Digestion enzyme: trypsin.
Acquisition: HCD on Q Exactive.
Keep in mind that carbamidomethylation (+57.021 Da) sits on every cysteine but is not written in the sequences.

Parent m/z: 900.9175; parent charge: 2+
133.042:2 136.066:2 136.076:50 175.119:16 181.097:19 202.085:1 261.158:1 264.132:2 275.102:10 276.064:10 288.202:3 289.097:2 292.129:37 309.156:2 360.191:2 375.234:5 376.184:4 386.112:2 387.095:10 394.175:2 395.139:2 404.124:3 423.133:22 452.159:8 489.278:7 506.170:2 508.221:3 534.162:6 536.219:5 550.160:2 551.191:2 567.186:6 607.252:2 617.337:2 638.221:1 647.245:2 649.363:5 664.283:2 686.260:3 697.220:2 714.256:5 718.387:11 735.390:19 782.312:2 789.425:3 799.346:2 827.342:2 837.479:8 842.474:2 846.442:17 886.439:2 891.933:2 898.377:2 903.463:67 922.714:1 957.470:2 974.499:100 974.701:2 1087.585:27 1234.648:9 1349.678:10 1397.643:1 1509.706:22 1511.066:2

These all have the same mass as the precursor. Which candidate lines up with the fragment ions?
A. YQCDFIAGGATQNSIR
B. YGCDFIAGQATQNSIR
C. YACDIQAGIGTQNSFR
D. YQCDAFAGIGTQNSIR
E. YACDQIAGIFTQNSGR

Candidate A: YQCDFIAGGATQNSIR. Ion types: b and y; matched: 20 for A, 9 for B, 2 for C, 13 for D and 3 for E.

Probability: 99%
Matched peaks: 175.119 is y1 | 288.202 is y2 | 375.234 is y3 | 489.278 is y4 | 617.337 is y5 | 718.387 is y6 | 789.425 is y7 | 846.442 is y8 | 903.463 is y9 | 974.499 is y10 | 1087.585 is y11 | 1234.648 is y12 | 1349.678 is y13 | 1509.706 is y14 | 292.129 is b2 | 452.159 is b3 | 567.186 is b4 | 714.256 is b5 | 827.342 is b6 | 898.377 is b7 | 886.439 is y9-NH3 | 957.470 is y10-NH3 | 275.102 is b2-NH3 | 550.160 is b4-NH3 | 264.132 is a2 | 686.260 is a5 | 799.346 is a6 | 261.158 is int(FI) | 276.064 is int(CD) | 289.097 is int(QC) | 376.184 is int(DFI) | 404.124 is int(QCD) | 423.133 is int(CDF) | 536.219 is int(CDFI) | 551.191 is int(QCDF) | 133.042 is immonium C(cam) | 136.076 is immonium Y